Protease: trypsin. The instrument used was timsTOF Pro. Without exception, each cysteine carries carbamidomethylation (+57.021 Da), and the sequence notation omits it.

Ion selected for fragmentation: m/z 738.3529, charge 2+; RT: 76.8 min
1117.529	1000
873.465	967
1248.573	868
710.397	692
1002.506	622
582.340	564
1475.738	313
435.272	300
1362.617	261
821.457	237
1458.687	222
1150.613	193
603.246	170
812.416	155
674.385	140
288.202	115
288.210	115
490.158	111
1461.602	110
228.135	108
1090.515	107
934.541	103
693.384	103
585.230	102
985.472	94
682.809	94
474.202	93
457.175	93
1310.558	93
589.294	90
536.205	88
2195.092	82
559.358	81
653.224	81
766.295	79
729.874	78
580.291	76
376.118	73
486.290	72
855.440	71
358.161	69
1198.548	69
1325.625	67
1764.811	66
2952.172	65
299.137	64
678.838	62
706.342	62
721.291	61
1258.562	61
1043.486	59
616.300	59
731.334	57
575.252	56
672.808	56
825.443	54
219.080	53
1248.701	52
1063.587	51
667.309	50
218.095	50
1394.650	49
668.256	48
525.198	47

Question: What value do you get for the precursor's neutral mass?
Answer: Neutral mass: 1474.691 Da; formula: (m/z − 1.00728) × 2.

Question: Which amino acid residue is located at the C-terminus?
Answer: Arginine, written R.

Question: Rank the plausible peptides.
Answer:
  INMDEYQFFLR: 0.99

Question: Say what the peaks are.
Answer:
- 228.135: b2+
- 288.202: y2+
- 376.118: int MDE
- 435.272: y3+
- 457.175: b4-NH3+
- 474.202: b4+
- 490.158: int NMDE
- 575.252: a5+
- 582.340: y4+
- 585.230: b5-H2O+
- 603.246: b5+
- 672.808: y10-H2O++
- 710.397: y5+
- 873.465: y6+
- 985.472: y7-NH3+
- 1002.506: y7+
- 1117.529: y8+
- 1248.573: y9+
- 1362.617: y10+

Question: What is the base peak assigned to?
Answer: The peak at m/z 1117.529 comes from y8+, that is, the last 8 residues (DEYQFFLR), charge 1+.

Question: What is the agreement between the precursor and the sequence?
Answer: A theoretical m/z of 738.3530 puts the error at -0.2 ppm.

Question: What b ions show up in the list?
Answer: b2, b4 and b5.